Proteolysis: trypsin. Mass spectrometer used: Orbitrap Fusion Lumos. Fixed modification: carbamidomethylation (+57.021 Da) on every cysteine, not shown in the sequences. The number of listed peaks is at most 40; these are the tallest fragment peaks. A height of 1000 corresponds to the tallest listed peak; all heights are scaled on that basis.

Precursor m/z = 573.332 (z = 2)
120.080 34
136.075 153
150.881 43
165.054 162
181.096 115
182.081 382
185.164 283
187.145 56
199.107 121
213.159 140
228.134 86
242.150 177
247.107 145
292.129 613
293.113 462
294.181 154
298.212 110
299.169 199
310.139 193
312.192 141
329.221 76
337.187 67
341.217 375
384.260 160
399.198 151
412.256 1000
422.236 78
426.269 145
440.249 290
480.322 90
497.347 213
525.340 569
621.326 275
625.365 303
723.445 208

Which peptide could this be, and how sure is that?
- IVQALPTIQY | 99%

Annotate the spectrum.
412.256	b4
292.129	y2-H2O
525.340	b5
293.113	y2-NH3
182.081	y1
341.217	b3
440.249	int(PTIQ)
185.164	a2
621.326	y5
497.347	a5
723.445	b7
299.169	int(VQA)
310.139	y2
242.150	int(IQ)
384.260	a4
294.181	int(LPT-H2O)
136.075	Imm-Y
312.192	int(LPT)
213.159	b2
199.107	int(PT)
181.096	int(PT-H2O)
228.134	int(VQ)

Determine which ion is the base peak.
m/z 412.256 corresponds to b4, i.e. the first 4 residues (IVQA), charge 1+.